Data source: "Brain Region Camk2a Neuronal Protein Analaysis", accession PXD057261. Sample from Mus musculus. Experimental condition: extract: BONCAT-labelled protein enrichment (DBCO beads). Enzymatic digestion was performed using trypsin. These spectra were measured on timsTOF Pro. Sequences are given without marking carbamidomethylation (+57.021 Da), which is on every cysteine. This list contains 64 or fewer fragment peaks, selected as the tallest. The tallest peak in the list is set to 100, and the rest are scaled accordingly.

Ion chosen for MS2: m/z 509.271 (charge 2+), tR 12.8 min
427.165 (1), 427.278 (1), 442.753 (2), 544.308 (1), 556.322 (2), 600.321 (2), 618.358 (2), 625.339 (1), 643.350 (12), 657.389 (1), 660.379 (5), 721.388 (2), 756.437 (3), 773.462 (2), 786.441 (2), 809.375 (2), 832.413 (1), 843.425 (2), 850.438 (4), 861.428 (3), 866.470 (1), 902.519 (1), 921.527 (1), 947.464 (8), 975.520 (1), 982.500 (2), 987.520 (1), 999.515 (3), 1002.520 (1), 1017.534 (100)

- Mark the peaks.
  660.379 y5, 773.462 y6, 902.519 y7, 843.425 b7, 427.278 y3-NH3, 556.322 y4-NH3, 643.350 y5-NH3, 756.437 y6-NH3, 442.753 y7-H2O 2+, 1017.534 precursor

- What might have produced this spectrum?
  (fo)-SEISELRR (confidence 85%) / S(fo)EISELRR (confidence 5%)

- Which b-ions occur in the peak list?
  b7.